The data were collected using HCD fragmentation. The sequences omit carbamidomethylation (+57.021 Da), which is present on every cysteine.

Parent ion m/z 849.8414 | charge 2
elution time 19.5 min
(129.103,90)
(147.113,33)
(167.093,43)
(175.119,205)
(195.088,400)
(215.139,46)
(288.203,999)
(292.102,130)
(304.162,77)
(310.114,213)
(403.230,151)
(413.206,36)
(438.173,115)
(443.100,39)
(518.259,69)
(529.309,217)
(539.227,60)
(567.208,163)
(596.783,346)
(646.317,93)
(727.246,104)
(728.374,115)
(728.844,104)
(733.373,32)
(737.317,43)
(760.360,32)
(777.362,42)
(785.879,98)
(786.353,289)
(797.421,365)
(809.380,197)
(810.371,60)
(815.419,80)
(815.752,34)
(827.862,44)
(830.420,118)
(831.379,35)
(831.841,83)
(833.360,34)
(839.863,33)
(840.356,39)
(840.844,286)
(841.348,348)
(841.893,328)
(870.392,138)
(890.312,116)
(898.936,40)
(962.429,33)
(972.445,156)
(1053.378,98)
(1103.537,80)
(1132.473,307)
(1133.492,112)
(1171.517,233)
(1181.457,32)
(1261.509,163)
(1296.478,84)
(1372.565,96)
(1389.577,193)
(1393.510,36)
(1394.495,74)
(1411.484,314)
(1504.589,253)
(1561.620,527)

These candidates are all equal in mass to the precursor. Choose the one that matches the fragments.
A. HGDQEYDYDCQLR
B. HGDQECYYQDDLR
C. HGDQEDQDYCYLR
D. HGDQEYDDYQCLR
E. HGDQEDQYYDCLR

The answer is B.

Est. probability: 0.99
Assigned peaks: y1 at 175.119; y2 at 288.203; y3 at 403.230; y4 at 518.259; y5 at 646.317; y6 at 809.380; y7 at 972.445; y8 at 1132.473; y9 at 1261.509; y10 at 1389.577; y11 at 1504.589; y12 at 1561.620; b2 at 195.088; b3 at 310.114; b4 at 438.173; b5 at 567.208; b6 at 727.246; b7 at 890.312; b8 at 1053.378; b10 at 1296.478; b11 at 1411.484; y10-NH3 at 1372.565; b3-H2O at 292.102; a2 at 167.093; precursor-H2O++ at 840.844; precursor-H2O++ 13C at 841.348